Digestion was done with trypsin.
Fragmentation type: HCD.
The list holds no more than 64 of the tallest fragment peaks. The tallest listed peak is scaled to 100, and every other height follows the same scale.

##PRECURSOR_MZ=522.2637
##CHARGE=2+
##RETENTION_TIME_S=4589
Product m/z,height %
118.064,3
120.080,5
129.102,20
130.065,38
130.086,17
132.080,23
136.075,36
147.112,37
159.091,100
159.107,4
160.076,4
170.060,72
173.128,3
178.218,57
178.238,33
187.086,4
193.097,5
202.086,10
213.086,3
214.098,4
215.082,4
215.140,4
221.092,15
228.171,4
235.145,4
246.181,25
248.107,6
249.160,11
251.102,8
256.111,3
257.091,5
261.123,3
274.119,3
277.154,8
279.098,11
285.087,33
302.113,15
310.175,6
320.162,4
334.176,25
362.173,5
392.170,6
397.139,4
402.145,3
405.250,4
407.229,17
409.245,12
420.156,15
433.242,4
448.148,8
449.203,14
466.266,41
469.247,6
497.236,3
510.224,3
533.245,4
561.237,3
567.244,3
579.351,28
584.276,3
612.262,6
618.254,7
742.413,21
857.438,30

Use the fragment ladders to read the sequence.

The precursor m/z of 522.2637 at charge 2+ translates to a neutral mass of 1042.513 Da.

Starting from water plus a proton (19.018), the y series reads from the C-terminus:
y1 147.112: +128.094 = K
y2 246.181: +99.069 = V
y3 409.245: +163.064 = Y
y4 466.266: +57.021 = G
y5 579.351: +113.085 = L/I
y6 742.413: +163.062 = Y
y7 857.438: +115.025 = D
Spacing between the final y ion and MH+: 186.08 = W

The peptide assignment is WDYIGYVK, for which the calculated mass is 1042.512 Da. The ladders do not distinguish L from I.

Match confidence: 99%
Interpreted peaks:
y1-H2O: 129.102
y1-NH3: 130.086
imm Y: 136.075
y1: 147.112
imm W: 159.091
y2-H2O: 228.171
y2: 246.181
a2: 274.119
b2: 302.113
internal GYV: 320.162
internal YIG: 334.176
y3: 409.245
internal IGYV: 433.242
internal DYIG: 449.203
y4: 466.266
internal YIGY: 497.236
y5: 579.351
y6: 742.413
y7: 857.438